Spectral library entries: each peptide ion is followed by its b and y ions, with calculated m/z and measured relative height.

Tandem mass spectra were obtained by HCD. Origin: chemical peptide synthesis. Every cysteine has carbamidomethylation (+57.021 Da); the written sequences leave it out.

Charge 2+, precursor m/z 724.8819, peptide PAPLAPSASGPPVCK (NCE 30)
147.113, 6.8 (y1)
169.097, 24.9 (b2)
266.150, 12.0 (b3)
307.143, 10.5 (y2)
379.234, 16.5 (b4)
406.212, 2.0 (y3)
450.271, 26.8 (b5)
500.250, 10.4 (y10 2+)
535.769, 10.8 (y11 2+)
547.324, 2.6 (b6)
592.311, 2.1 (y12 2+)
600.317, 9.3 (y5)
640.837, 38.3 (y13 2+)
657.339, 10.1 (y6)
676.356, 6.6 (y14 2+)
744.371, 10.3 (y7)
815.408, 10.5 (y8)
902.440, 11.1 (y9)
999.493, 100.0 (y10)
1070.530, 27.3 (y11)
1183.614, 7.3 (y12)
1280.667, 8.1 (y13)

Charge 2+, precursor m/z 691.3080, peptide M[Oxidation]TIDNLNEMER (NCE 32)
175.119, 21.9 (y1)
249.090, 37.0 (b2)
304.162, 12.0 (y2)
362.174, 9.0 (b3)
435.202, 13.1 (y3)
477.201, 7.3 (b4)
564.245, 9.2 (y4)
678.288, 43.3 (y5)
791.372, 22.5 (y6)
905.415, 47.8 (y7)
1020.441, 100.0 (y8)
1133.526, 56.3 (y9)
1234.573, 13.5 (y10)

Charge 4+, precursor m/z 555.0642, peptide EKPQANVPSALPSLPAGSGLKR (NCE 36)
175.119, 8.3 (y1)
237.163, 0.7 (y4 2+)
258.145, 3.0 (b2)
280.679, 1.3 (y5 2+)
300.187, 0.5 (y9 3+)
303.214, 1.0 (y2)
309.190, 2.4 (y6 2+)
334.672, 0.5 (b6 2+)
344.709, 2.5 (y7 2+)
355.198, 0.7 (b3)
361.549, 8.9 (y11 3+)
393.235, 50.5 (y8 2+)
416.298, 0.7 (y3)
432.732, 0.6 (b8 2+)
449.777, 11.6 (y9 2+)
473.319, 3.6 (y4)
483.256, 2.6 (b4)
484.284, 1.6 (y15 3+)
493.293, 2.4 (y10 2+)
541.819, 32.9 (y11 2+)
554.293, 3.2 (b5)
560.352, 3.6 (y5)
598.362, 2.6 (y12 2+)
617.373, 20.6 (y6)
633.880, 0.7 (y13 2+)
668.336, 10.2 (b6)
677.396, 1.3 (y14 2+)
688.410, 17.7 (y7)
725.922, 3.4 (y15 2+)
767.405, 12.4 (b7)
785.463, 100.0 (y8)
898.547, 5.0 (y9)
951.489, 1.2 (b9)
985.579, 9.4 (y10)
1022.527, 5.7 (b10)
1082.632, 31.4 (y11)
1195.716, 1.2 (y12)
1266.753, 0.8 (y13)
1353.785, 0.6 (y14)

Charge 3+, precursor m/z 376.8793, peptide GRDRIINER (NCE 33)
175.119, 100.0 (y1)
214.130, 11.1 (b2)
243.133, 33.0 (b4 2+)
299.675, 7.6 (b5 2+)
304.162, 17.4 (y2)
329.157, 18.5 (b3)
356.217, 10.2 (b6 2+)
400.741, 36.5 (y6 2+)
413.238, 24.8 (b7 2+)
418.204, 98.4 (y3)
458.254, 41.1 (y7 2+)
477.759, 20.0 (b8 2+)
485.258, 4.6 (b4)
531.289, 61.4 (y4)
644.373, 22.2 (y5)

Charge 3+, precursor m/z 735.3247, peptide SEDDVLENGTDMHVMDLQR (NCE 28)
175.119, 3.7 (y1)
217.082, 31.1 (b2)
303.178, 2.2 (y2)
332.109, 11.8 (b3)
416.262, 10.8 (y3)
447.136, 27.1 (b4)
449.732, 3.0 (y7 2+)
515.252, 3.4 (y8 2+)
531.289, 5.8 (y4)
546.204, 14.8 (b5)
572.766, 2.6 (y9 2+)
623.289, 3.1 (y10 2+)
651.800, 14.9 (y11 2+)
659.288, 3.8 (b6)
662.329, 15.6 (y5)
708.822, 36.9 (y12 2+)
761.397, 9.5 (y6)
773.343, 46.7 (y13 2+)
788.331, 0.9 (b7)
829.885, 100.0 (y14 2+)
879.419, 20.6 (y15 2+)
898.456, 10.2 (y7)
936.933, 13.3 (y16 2+)
994.446, 36.9 (y17 2+)
1029.497, 7.9 (y8)
1144.524, 4.6 (y9)
1245.571, 1.1 (y10)
1302.593, 2.9 (y11)
1416.636, 2.7 (y12)

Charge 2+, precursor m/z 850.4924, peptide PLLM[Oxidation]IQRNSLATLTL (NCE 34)
132.102, 11.9 (y1)
211.144, 98.6 (b2)
233.150, 63.6 (y2)
324.228, 37.9 (b3)
346.234, 4.2 (y3)
434.757, 3.4 (b7 2+)
471.264, 39.6 (b4)
491.779, 20.3 (b8 2+)
535.295, 100.0 (b9 2+)
584.348, 12.4 (b5)
591.837, 38.6 (b10 2+)
627.355, 73.0 (b11 2+)
677.879, 34.4 (b12 2+)
712.406, 8.3 (b6)
734.421, 4.2 (b13 2+)
868.507, 8.4 (b7)
982.550, 6.5 (b8)
988.579, 12.5 (y9)
1069.582, 14.8 (b9)
1116.637, 21.0 (y10)
1182.666, 19.1 (b10)
1229.721, 20.2 (y11)
1253.703, 24.8 (b11)
1354.751, 19.8 (b12)
1467.835, 5.6 (b13)
1489.841, 5.9 (y13)

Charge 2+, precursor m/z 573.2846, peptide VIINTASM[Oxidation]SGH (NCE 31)
156.077, 11.8 (y1)
213.098, 4.9 (y2)
213.160, 100.0 (b2)
300.130, 8.9 (y3)
326.244, 8.5 (b3)
353.645, 1.2 (y7 2+)
410.666, 2.6 (y8 2+)
440.287, 2.9 (b4)
447.166, 6.6 (y4)
467.208, 7.9 (y9 2+)
523.750, 1.5 (y10 2+)
534.198, 23.8 (y5)
541.334, 1.9 (b5)
605.235, 25.0 (y6)
612.372, 0.3 (b6)
706.282, 30.2 (y7)
820.325, 46.1 (y8)
933.409, 44.8 (y9)
1046.494, 2.5 (y10)

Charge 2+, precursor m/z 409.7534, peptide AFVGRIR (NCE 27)
175.119, 67.0 (y1)
219.113, 100.0 (b2)
251.166, 3.7 (y4 2+)
288.203, 14.3 (y2)
300.701, 36.0 (y5 2+)
318.181, 8.9 (b3)
374.235, 50.7 (y6 2+)
375.203, 2.0 (b4)
444.304, 8.1 (y3)
501.326, 41.4 (y4)
531.304, 33.3 (b5)
600.394, 56.3 (y5)
644.388, 23.9 (b6)
747.462, 6.7 (y6)

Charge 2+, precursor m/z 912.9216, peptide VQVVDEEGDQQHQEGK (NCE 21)
204.134, 18.8 (y2)
327.203, 49.4 (b3)
333.177, 15.6 (y3)
426.271, 22.5 (b4)
461.235, 19.2 (y4)
541.298, 25.5 (b5)
598.294, 22.2 (y5)
670.341, 13.0 (b6)
700.290, 10.3 (y12 2+)
726.353, 9.4 (y6)
749.824, 32.5 (y13 2+)
799.358, 100.0 (y14 2+)
811.358, 10.7 (b14 2+)
839.869, 6.1 (b15 2+)
854.411, 39.9 (y7)
856.405, 8.2 (b8)
863.387, 10.3 (y15 2+)
971.432, 30.4 (b9)
1026.460, 47.7 (y9)
1099.490, 7.5 (b10)
1155.503, 25.2 (y10)
1227.549, 11.3 (b11)
1284.545, 28.6 (y11)
1364.608, 12.6 (b12)
1399.572, 45.6 (y12)
1492.666, 10.9 (b13)
1498.641, 22.0 (y13)
1597.709, 17.8 (y14)
1621.709, 20.3 (b14)